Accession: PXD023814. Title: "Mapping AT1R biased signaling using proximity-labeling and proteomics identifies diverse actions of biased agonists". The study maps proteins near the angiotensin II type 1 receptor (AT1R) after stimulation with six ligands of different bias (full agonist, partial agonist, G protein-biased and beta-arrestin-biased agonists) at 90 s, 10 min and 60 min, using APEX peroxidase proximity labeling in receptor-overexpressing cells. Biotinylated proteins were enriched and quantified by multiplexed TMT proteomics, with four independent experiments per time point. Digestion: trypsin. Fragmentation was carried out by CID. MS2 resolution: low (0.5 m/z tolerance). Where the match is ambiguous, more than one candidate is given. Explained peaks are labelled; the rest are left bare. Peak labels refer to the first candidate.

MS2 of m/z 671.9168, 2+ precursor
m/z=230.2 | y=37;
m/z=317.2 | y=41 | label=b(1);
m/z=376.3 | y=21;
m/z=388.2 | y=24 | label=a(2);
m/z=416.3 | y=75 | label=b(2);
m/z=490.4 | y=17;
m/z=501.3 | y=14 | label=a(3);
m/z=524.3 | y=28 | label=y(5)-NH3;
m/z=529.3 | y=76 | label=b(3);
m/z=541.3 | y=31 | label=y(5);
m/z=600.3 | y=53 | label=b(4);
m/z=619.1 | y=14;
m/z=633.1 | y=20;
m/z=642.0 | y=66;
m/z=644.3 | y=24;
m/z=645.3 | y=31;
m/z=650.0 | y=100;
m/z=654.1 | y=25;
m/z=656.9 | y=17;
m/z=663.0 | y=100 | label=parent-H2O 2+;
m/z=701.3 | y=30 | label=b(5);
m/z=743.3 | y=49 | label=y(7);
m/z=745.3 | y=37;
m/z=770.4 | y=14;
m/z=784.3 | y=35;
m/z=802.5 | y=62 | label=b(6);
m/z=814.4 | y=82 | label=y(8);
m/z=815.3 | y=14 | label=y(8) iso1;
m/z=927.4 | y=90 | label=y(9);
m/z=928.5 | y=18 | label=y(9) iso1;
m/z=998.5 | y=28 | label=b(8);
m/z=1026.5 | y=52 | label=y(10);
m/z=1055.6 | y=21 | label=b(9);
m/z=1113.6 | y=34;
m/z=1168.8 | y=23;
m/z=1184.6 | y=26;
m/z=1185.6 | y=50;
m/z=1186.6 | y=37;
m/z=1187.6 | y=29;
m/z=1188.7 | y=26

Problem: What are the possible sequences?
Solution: (tmt)-SVLATTPVGLR
Match confidence: 99%